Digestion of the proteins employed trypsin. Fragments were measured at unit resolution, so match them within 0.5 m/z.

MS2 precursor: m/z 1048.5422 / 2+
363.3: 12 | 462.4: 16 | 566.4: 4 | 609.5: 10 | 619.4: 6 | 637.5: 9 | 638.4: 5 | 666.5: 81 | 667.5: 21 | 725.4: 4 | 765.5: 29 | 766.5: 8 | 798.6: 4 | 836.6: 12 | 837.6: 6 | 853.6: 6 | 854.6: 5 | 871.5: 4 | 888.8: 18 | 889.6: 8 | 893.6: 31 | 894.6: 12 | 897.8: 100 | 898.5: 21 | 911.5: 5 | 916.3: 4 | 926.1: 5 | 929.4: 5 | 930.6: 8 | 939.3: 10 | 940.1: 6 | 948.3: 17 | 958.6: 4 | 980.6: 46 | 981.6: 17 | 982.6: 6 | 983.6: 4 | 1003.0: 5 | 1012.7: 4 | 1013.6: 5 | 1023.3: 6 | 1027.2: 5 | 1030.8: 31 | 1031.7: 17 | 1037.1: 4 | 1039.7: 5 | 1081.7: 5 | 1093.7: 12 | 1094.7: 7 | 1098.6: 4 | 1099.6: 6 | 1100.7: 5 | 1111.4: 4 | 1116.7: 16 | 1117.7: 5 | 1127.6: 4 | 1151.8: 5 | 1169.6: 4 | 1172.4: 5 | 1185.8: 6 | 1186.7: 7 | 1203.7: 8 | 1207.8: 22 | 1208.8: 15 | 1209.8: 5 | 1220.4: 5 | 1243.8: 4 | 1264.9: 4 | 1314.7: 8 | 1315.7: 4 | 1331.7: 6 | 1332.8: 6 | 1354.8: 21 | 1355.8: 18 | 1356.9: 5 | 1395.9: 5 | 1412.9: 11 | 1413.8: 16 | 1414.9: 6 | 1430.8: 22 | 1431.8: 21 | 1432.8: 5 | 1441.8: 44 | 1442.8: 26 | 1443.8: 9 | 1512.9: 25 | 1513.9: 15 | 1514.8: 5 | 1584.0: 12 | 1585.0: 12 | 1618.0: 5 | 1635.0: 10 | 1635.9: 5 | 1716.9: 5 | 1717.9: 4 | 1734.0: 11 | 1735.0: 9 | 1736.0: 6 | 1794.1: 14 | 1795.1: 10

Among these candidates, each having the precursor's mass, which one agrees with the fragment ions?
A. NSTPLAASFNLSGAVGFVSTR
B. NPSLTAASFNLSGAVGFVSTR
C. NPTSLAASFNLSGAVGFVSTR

Result: A, NSTPLAASFNLSGAVGFVSTR. Number of matched b and y ions: 25 for A, 22 for B and 22 for C.

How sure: secure
Ion assignments: 363.3 is y3, 462.4 is y4, 566.4 is b6-H2O, 609.5 is y5, 637.5 is b7-H2O, 666.5 is y6, 667.5 is y6 iso1, 725.4 is b8-NH3, 765.5 is y7, 766.5 is y7 iso1, 836.6 is y8, 837.6 is y8 iso1, 871.5 is b9-H2O, 888.8 is y18-H2O 2+, 889.6 is b9, 893.6 is y9, 894.6 is y9 iso1, 897.8 is y18 2+, 939.3 is y19-H2O 2+, 948.3 is y19 2+, 980.6 is y10, 981.6 is y10 iso1, 1039.7 is p-H2O 2+, 1093.7 is y11, 1094.7 is y11 iso1, 1098.6 is b11-H2O, 1099.6 is b11-NH3, 1116.7 is b11, 1117.7 is b11 iso1, 1185.8 is b12-H2O, 1186.7 is b12-NH3, 1203.7 is b12, 1207.8 is y12, 1208.8 is y12 iso1, 1243.8 is b13-NH3, 1314.7 is b14-NH3, 1315.7 is b14-NH3 iso1, 1331.7 is b14, 1332.8 is b14 iso1, 1354.8 is y13, 1355.8 is y13 iso1, 1412.9 is b15-H2O, 1413.8 is b15-NH3, 1414.9 is b15-NH3 iso1, 1430.8 is b15, 1431.8 is b15 iso1, 1441.8 is y14, 1442.8 is y14 iso1, 1512.9 is y15, 1513.9 is y15 iso1, 1584.0 is y16, 1585.0 is y16 iso1, 1618.0 is b17-NH3, 1635.0 is b17, 1635.9 is b17 iso1, 1716.9 is b18-NH3, 1717.9 is b18-NH3 iso1, 1734.0 is b18, 1735.0 is b18 iso1, 1794.1 is y18, 1795.1 is y18 iso1